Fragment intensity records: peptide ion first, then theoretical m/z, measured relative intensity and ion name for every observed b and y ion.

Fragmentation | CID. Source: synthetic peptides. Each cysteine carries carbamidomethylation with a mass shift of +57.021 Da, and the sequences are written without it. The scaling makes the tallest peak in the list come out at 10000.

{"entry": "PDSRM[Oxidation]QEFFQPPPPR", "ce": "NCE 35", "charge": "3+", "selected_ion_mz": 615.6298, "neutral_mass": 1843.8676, "ions": [[175.119,109,"y1+"],[185.116,57,"y3++"],[213.087,216,"b2+"],[233.642,468,"y4++"],[272.172,332,"y2+"],[282.169,1998,"y5++"],[300.119,161,"b3+"],[302.131,42,"b5++"],[346.198,79,"y6++"],[366.161,203,"b6++"],[369.224,588,"y3+"],[419.732,188,"y7++"],[430.682,677,"b7++"],[456.220,257,"b4+"],[466.277,1641,"y4+"],[493.266,440,"y8++"],[504.216,963,"b8++"],[557.788,349,"y9++"],[563.330,10000,"y5+"],[577.750,2078,"b9++"],[603.255,1327,"b5+"],[641.780,6201,"b10++"],[690.306,1042,"b11++"],[691.389,1117,"y6+"],[695.335,56,"y11++"],[731.314,407,"b6+"],[738.832,207,"b12++"],[773.385,157,"y12++"],[787.359,210,"b13++"],[816.901,478,"y13++"],[835.885,656,"b14++"],[838.457,405,"y7+"],[860.357,594,"b7+"],[874.415,269,"y14++"],[985.525,156,"y8+"],[1007.425,563,"b8+"],[1114.568,42,"y9+"],[1154.494,557,"b9+"],[1282.552,1086,"b10+"]]}

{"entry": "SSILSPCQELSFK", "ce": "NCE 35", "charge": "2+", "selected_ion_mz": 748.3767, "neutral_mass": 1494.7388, "ions": [[288.155,1010,"b3+"],[294.181,310,"y2+"],[376.203,25,"y6++"],[381.213,698,"y3+"],[401.239,1317,"b4+"],[456.218,41,"y7++"],[488.271,1279,"b5+"],[494.297,283,"y4+"],[504.745,1389,"y8++"],[548.261,592,"y9++"],[585.324,66,"b6+"],[604.803,1418,"y10++"],[623.340,219,"y5+"],[661.345,1338,"y11++"],[704.861,68,"y12++"],[751.398,21,"y6+"],[873.413,81,"b8+"],[911.429,253,"y7+"],[1002.456,152,"b9+"],[1008.482,10000,"y8+"],[1095.514,8823,"y9+"],[1115.540,509,"b10+"],[1202.572,225,"b11+"],[1208.598,1224,"y10+"],[1321.682,35,"y11+"],[1349.641,189,"b12+"],[1408.714,2,"y12+"]]}

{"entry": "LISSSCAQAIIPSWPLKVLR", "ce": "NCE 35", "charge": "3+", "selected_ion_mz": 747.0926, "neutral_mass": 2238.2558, "ions": [[227.175,2015,"b2+"],[258.187,92,"y4++"],[288.203,130,"y2+"],[314.207,1021,"b3+"],[363.255,235,"y6++"],[387.271,249,"y3+"],[401.239,264,"b4+"],[456.295,545,"y7++"],[488.271,444,"b5+"],[499.811,129,"y8++"],[515.366,163,"y4+"],[548.337,6558,"y9++"],[604.879,4597,"y10++"],[628.450,277,"y5+"],[648.302,634,"b6+"],[661.421,2404,"y11++"],[696.940,3081,"y12++"],[719.339,1730,"b7+"],[725.503,2017,"y6+"],[760.969,2739,"y13++"],[796.488,4419,"y14++"],[847.398,467,"b8+"],[911.583,663,"y7+"],[918.435,1299,"b9+"],[920.019,10000,"y16++"],[927.003,901,"b17++"],[963.535,9805,"y17++"],[976.537,400,"b18++"],[998.615,3804,"y8+"],[1031.519,1237,"b10+"],[1063.593,1412,"y19++"],[1095.667,3127,"y9+"],[1144.603,873,"b11+"],[1208.751,606,"y10+"],[1321.835,162,"y11+"],[1328.688,89,"b13+"],[1392.873,31,"y12+"],[1514.767,36,"b14+"],[1751.999,7,"y15+"]]}

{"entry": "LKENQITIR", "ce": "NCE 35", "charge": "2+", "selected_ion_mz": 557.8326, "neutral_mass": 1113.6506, "ions": [[175.119,381,"y1+"],[242.186,1423,"b2+"],[243.140,158,"b4++"],[288.203,416,"y2+"],[307.169,22,"b5++"],[315.700,42,"y5++"],[363.711,27,"b6++"],[371.229,1071,"b3+"],[389.251,1781,"y3+"],[414.235,54,"b7++"],[437.243,96,"y7++"],[485.272,360,"b4+"],[501.291,5444,"y8++"],[502.335,1932,"y4+"],[613.330,472,"b5+"],[630.393,885,"y5+"],[726.414,753,"b6+"],[744.436,3550,"y6+"],[827.462,323,"b7+"],[873.479,10000,"y7+"],[940.546,583,"b8+"],[1001.574,77,"y8+"]]}

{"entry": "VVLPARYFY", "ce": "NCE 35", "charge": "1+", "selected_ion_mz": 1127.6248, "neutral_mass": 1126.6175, "ions": [[329.150,82,"y2+"],[409.281,178,"b4+"],[480.318,214,"b5+"],[492.213,109,"y3+"],[636.419,10000,"b6+"],[648.314,1487,"y4+"],[719.351,493,"y5+"],[799.482,7314,"b7+"],[816.404,9287,"y6+"],[929.488,3987,"y7+"],[946.551,7505,"b8+"],[1028.556,496,"y8+"]]}

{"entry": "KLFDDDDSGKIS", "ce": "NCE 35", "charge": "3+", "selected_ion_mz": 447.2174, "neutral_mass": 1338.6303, "ions": [[195.131,4,"b3++"],[219.134,196,"y2+"],[242.186,45,"b2+"],[246.145,58,"y5++"],[252.644,10,"b4++"],[303.658,65,"y6++"],[310.158,25,"b5++"],[347.229,34,"y3+"],[361.172,54,"y7++"],[367.671,72,"b6++"],[389.255,75,"b3+"],[404.250,211,"y4+"],[418.685,10000,"y8++"],[425.185,264,"b7++"],[468.701,193,"b8++"],[476.199,14,"y9++"],[491.282,164,"y5+"],[497.212,16,"b9++"],[504.282,43,"b4+"],[549.733,34,"y10++"],[561.259,52,"b10++"],[606.275,59,"y11++"],[606.309,59,"y6+"],[617.801,295,"b11++"],[619.309,80,"b5+"],[721.336,5,"y7+"],[734.336,42,"b6+"],[836.363,200,"y8+"],[849.362,43,"b7+"],[993.416,3,"b9+"],[1121.511,8,"b10+"]]}

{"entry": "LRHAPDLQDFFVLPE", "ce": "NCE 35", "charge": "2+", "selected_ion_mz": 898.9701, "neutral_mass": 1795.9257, "ions": [[270.192,34,"b2+"],[358.197,402,"y3+"],[407.251,28,"b3+"],[457.266,31,"y4+"],[478.288,237,"b4+"],[523.773,85,"b9++"],[575.341,13,"b5+"],[597.307,191,"b10++"],[604.334,40,"y5+"],[670.841,1069,"b11++"],[690.368,291,"b6+"],[720.375,4412,"b12++"],[751.403,173,"y6+"],[764.378,20,"y13++"],[776.917,10000,"b13++"],[803.452,150,"b7+"],[825.444,517,"b14++"],[842.428,4,"y14++"],[866.429,14,"y7+"],[931.511,168,"b8+"],[994.488,29,"y8+"],[1046.538,806,"b9+"],[1107.572,52,"y9+"],[1193.606,281,"b10+"],[1222.599,5,"y10+"],[1319.652,129,"y11+"],[1340.675,313,"b11+"],[1390.689,44,"y12+"],[1439.743,1063,"b12+"],[1527.748,86,"y13+"],[1552.827,2583,"b13+"]]}

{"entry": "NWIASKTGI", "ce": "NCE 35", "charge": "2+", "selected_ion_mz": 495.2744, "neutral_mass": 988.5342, "ions": [[189.123,153,"y2+"],[253.153,34,"y5++"],[288.671,4,"y6++"],[290.171,217,"y3+"],[301.130,5156,"b2+"],[345.213,28,"y7++"],[401.216,50,"b7++"],[414.214,4695,"b3+"],[418.266,606,"y4+"],[429.727,238,"b8++"],[438.253,388,"y8++"],[485.251,1594,"b4+"],[505.298,1295,"y5+"],[572.283,321,"b5+"],[576.335,7183,"y6+"],[689.419,10000,"y7+"],[700.378,266,"b6+"],[801.425,382,"b7+"],[858.447,415,"b8+"],[875.499,28,"y8+"]]}

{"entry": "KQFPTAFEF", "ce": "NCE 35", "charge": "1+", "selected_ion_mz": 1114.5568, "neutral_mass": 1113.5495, "ions": [[404.229,569,"b3+"],[442.197,199,"y3+"],[501.282,83,"b4+"],[513.234,115,"y4+"],[602.330,549,"b5+"],[614.282,178,"y5+"],[673.367,3110,"b6+"],[711.335,10000,"y6+"],[820.435,4753,"b7+"],[858.403,9482,"y7+"],[949.478,8477,"b8+"],[986.462,1583,"y8+"]]}

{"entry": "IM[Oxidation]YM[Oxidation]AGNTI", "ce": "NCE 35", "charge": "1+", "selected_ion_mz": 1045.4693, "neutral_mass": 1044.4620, "ions": [[347.193,26,"y3+"],[404.214,135,"y4+"],[424.190,811,"b3+"],[475.251,898,"y5+"],[571.225,4741,"b4+"],[622.286,1923,"y6+"],[642.263,4448,"b5+"],[699.284,2949,"b6+"],[785.350,8267,"y7+"],[813.327,8579,"b7+"],[914.375,10000,"b8+"],[932.385,503,"y8+"]]}

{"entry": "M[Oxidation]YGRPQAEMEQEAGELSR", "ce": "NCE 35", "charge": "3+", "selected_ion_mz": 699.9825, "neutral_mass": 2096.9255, "ions": [[262.151,622,"y2+"],[281.153,104,"y5++"],[311.106,246,"b2+"],[311.144,246,"b5++"],[316.672,272,"y6++"],[375.174,1315,"b6++"],[375.235,1315,"y3+"],[381.193,147,"y7++"],[410.692,184,"b7++"],[445.222,301,"y8++"],[475.213,1654,"b8++"],[504.278,959,"y4+"],[509.744,472,"y9++"],[524.229,1132,"b4+"],[540.734,1720,"b9++"],[561.299,6196,"y5+"],[575.264,850,"y10++"],[605.255,4900,"b10++"],[621.281,1052,"b5+"],[632.336,4617,"y6+"],[639.785,1688,"y11++"],[669.284,10000,"b11++"],[675.304,1276,"y12++"],[733.806,5337,"b12++"],[739.333,751,"y13++"],[749.340,968,"b6+"],[761.379,3896,"y7+"],[769.324,7549,"b13++"],[787.859,1013,"y14++"],[820.377,1143,"b7+"],[862.356,3137,"b15++"],[889.437,2483,"y8+"],[894.421,2030,"y16++"],[949.420,1605,"b8+"],[962.414,1324,"b17++"],[1018.480,922,"y9+"],[1080.460,1079,"b9+"],[1149.521,476,"y10+"],[1209.503,398,"b10+"],[1349.600,33,"y12+"],[1466.604,60,"b12+"],[1477.659,22,"y13+"]]}